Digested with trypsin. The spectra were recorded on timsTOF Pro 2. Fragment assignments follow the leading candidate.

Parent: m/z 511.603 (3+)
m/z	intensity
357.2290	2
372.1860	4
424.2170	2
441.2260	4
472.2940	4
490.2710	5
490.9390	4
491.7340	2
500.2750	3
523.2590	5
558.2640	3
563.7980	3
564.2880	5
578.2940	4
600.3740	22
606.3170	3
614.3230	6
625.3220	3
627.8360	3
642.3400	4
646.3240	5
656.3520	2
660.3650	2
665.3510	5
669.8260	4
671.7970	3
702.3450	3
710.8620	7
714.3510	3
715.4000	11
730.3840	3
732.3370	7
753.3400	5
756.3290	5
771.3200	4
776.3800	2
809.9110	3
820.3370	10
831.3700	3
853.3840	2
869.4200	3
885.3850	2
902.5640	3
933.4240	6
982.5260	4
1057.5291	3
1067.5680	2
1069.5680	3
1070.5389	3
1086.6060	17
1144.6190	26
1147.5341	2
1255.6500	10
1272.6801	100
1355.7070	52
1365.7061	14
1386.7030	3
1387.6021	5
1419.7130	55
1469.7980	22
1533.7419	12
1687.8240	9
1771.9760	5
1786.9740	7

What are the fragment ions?
490.2710 -> precursor-CH4SO^3 | 600.3740 -> y5 | 627.8360 -> y10-H2O^2 | 715.4000 -> y6 | 869.4200 -> b7-CH4SO | 933.4240 -> b7 | 982.5260 -> y8-NH3 | 1069.5680 -> y9-NH3 | 1086.6060 -> y9 | 1255.6500 -> y10-NH3 | 1272.6801 -> y10 | 1386.7030 -> b11 | 1419.7130 -> y11

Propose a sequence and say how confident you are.
IM[Oxidation]WSQRDPSLRK
Confidence: near certain, 99%

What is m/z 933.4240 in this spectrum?
The identity of the m/z 933.4240 peak is b7: the first 7 residues (IMWSQRD), charge 1+.

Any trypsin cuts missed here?
2 missed: after R6 and R11.